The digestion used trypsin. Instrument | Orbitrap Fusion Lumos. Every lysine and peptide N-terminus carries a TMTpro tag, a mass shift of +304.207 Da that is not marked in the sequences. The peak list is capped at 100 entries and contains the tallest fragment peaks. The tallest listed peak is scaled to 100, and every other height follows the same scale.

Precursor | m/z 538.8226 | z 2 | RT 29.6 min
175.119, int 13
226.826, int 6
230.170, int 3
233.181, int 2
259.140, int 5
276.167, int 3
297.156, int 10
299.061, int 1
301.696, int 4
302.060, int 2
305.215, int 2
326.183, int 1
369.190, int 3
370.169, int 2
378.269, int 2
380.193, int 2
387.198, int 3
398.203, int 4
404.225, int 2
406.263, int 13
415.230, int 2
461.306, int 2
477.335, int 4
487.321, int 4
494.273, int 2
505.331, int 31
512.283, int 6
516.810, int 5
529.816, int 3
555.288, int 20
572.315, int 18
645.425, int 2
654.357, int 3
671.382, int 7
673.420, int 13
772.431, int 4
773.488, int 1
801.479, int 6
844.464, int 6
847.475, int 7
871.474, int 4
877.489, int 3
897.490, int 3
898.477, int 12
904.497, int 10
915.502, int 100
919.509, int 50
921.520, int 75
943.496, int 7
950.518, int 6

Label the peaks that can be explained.
175.119 (y1); 259.140 (y2-NH3); 276.167 (y2); 297.156 (int. PAQ); 305.215 (intact tag); 378.269 (a1); 387.198 (y3-NH3); 398.203 (int. PAQT); 404.225 (y3); 406.263 (b1); 477.335 (a2); 487.321 (b2-H2O); 505.331 (b2); 529.816 (precursor-H2O²⁺); 555.288 (y5-NH3); 572.315 (y5); 645.425 (a4); 654.357 (y6-NH3); 671.382 (y6); 673.420 (b4); 773.488 (a5); 801.479 (b5)

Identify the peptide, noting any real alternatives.
1) TVPAQTR | 99%

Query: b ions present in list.
b1, b2, b4 and b5.

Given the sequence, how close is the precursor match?
Calc. m/z 538.8228, error -0.4 ppm.